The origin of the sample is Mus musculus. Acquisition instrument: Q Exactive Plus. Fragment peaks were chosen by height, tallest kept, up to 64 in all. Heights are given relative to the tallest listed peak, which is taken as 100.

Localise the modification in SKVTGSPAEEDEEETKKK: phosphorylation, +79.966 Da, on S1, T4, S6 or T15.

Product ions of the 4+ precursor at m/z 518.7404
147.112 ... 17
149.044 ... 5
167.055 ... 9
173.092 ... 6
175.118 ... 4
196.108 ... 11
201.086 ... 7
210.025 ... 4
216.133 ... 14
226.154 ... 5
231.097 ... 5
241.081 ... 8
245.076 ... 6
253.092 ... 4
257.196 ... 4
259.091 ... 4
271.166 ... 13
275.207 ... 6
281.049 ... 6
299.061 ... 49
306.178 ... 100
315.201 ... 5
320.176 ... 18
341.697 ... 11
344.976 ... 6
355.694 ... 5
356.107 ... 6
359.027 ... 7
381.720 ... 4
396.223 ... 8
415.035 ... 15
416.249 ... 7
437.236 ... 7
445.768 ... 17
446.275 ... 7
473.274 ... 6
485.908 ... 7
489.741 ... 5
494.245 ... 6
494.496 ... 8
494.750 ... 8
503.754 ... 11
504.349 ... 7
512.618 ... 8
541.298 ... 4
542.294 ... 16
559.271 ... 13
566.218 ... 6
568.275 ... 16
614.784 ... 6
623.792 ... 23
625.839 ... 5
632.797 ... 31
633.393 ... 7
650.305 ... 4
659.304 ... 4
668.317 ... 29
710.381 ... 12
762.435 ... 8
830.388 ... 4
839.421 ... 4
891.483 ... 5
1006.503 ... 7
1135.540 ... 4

Fits S6, not T4: b4 at 416.249 and b5 at 473.274. S6 accounts for b2 at 216.133, b4 at 416.249 and b5 at 473.274, which S1 cannot do. Ion evidence (y9++ at 568.275, y10++ at 632.797 and y11++ at 668.317) fits S6, not T15. The modification is on S6: SKVTGS[Phospho]PAEEDEEETKKK.

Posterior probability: 99%
Peak labels: y1 = 147.11, internal AE-CO = 173.09, internal AE = 201.09, b2 = 216.13, internal ET = 231.10, internal EE-H2O = 241.08, internal ED = 245.08, y2-H2O = 257.20, internal EE = 259.09, y2 = 275.21, b3 = 315.20, b7-H3PO4++ = 320.18, b8-H3PO4++ = 355.69, y6++ = 381.72, b4 = 416.25, y7-H2O++ = 437.24, b5 = 473.27, precursor-H3PO4++++ = 494.25, precursor-H3PO4++++ M+1 = 494.50, y8-H2O++ = 494.75, y8++ = 503.75, y4 = 504.35, b6-H3PO4 = 542.29, y9-H2O++ = 559.27, y9++ = 568.28, y10-H2O++ = 623.79, y10++ = 632.80, y5 = 633.39, y11-H2O++ = 659.30, y11++ = 668.32, b8-H3PO4 = 710.38, y6 = 762.44, y15-H3PO4++ = 830.39, b9-H3PO4 = 839.42, y7 = 891.48, y8 = 1006.50, y9 = 1135.54